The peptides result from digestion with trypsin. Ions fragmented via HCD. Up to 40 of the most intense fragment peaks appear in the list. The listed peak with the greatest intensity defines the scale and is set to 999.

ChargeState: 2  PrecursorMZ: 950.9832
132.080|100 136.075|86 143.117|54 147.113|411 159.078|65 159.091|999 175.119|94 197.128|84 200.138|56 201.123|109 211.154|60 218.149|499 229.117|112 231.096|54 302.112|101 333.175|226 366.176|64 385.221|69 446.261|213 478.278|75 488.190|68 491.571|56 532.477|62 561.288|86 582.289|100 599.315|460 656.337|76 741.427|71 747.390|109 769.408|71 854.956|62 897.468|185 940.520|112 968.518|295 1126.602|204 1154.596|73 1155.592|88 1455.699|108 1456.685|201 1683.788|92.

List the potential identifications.
RVEVDGIQAWWDLDAK
Probability: 0.99
Could also be: -

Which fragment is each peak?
{"147.113": "y1", "218.149": "y2", "333.175": "y3", "446.261": "y4", "561.288": "y5", "385.221": "b3", "599.315": "b5", "656.337": "b6", "769.408": "b7", "897.468": "b8", "968.518": "b9", "1154.596": "b10", "1455.699": "b12", "1683.788": "b14", "200.138": "y2-H2O", "201.123": "y2-NH3", "582.289": "b5-NH3", "741.427": "a7", "940.520": "a9", "1126.602": "a10", "229.117": "internal VE", "302.112": "internal WD", "488.190": "internal WWD", "159.091": "W immonium", "1155.592": "b10 iso1"}

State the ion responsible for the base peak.
The peak at m/z 159.091 is assigned to W immonium, which represents the immonium ion of tryptophan.

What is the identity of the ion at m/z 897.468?
m/z 897.468 = b8; the first 8 residues (RVEVDGIQ), charge 1+.

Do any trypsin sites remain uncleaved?
Yes, 1; the enzyme did not cut after R1.

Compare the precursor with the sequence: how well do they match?
The calculated value is m/z 950.9812, and the resulting error is +2.1 ppm.